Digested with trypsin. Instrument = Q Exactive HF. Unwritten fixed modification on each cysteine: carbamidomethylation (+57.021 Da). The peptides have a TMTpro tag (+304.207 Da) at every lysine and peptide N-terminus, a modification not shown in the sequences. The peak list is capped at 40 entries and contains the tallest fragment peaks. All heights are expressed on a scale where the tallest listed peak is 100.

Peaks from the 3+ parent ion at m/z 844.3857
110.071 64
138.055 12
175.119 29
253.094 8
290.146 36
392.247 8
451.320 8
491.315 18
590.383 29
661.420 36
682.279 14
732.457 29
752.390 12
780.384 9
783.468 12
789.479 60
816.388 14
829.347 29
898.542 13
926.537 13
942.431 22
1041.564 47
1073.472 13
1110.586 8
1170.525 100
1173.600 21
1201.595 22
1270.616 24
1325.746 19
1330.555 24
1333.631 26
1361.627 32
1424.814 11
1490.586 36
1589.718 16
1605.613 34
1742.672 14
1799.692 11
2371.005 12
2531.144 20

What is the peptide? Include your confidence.
SVVAAGHDCCPMLFNYDDR
Assignment confidence: 0.99

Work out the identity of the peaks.
1170.525: y9 | 110.071: immonium H | 789.479: b6 | 1041.564: b8 | 290.146: y2 | 661.420: b4 | 1490.586: y11 | 1605.613: y12 | 1361.627: b10 | 829.347: y6 | 732.457: b5 | 590.383: b3 | 175.119: y1 | 1333.631: a10 | 1330.555: y10 | 942.431: y7 | 1201.595: b9 | 1173.600: a9 | 2531.144: precursor | 491.315: b2 | 1589.718: b12 | 682.279: y5 | 1742.672: y13 | 926.537: b7 | 898.542: a7 | 1073.472: y8 | 1799.692: y14 | 253.094: internal HD | 392.247: b1